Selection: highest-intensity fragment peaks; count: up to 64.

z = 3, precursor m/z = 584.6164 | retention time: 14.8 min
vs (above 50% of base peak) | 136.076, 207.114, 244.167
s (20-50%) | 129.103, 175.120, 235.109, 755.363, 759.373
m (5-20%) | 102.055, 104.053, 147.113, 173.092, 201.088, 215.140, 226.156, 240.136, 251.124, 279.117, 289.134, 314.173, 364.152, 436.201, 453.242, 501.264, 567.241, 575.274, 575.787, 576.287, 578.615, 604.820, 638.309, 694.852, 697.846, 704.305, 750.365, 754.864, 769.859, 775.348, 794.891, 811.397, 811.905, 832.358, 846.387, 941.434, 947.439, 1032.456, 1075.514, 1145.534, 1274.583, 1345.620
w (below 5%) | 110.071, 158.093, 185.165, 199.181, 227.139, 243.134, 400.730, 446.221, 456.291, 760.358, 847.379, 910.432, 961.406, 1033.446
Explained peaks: 147.113 -> y1+ +K, 244.167 -> y2+ +P, 446.221 -> y4+ +SD, 575.274 -> y5+ +E, 704.305 -> y6+ +E, 775.348 -> y7+ +A, 846.387 -> y8+ +A, 947.439 -> y9+ +T, 638.309 -> y12++ +AEK, 694.852 -> y13++ +L, 759.373 -> y14++ +E, 794.891 -> y15++ +A, 235.109 -> b2+ +YA, 364.152 -> b3+ +E, 129.103 -> y1-H2O+, 226.156 -> y2-H2O+, 227.139 -> y2-NH3+, 750.365 -> y14-H2O++, 207.114 -> a2+, 578.615 -> prec-H2O+++, 173.092 -> internal TA, 201.088 -> internal AE, 215.140 -> internal EL-CO, 243.134 -> internal EL, 314.173 -> internal AEL, 102.055 -> imm(E), 136.076 -> imm(Y)
Best hit: YAELAEKTAAEESDPK
Reliability: near certain, 99%
Modifications: none
Calculated mass: 1750.8261 Da
Mass error: +0.7 ppm
Bonds covered: 12 of 15
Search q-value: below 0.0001
Protein: Formate acetyltransferase, putative (DVU_2272, Q729S7)
Location: 240-255
Protein's organism: Nitratidesulfovibrio vulgaris
Precursor neutral mass: 1750.827 Da
Order taken from the database: A5-K7, S13-D14

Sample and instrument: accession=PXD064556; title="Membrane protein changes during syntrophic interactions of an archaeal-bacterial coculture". The study covers Nitratidesulfovibrio vulgaris str. Hildenborough and Methanococcus maripaludis S2. The sample: material: whole cells; medium: CCMA medium, anaerobic, 37 °C; time: stationary phase. Cleavage enzyme: trypsin. Recorded with HCD fragmentation (instrument: Orbitrap Exploris 480).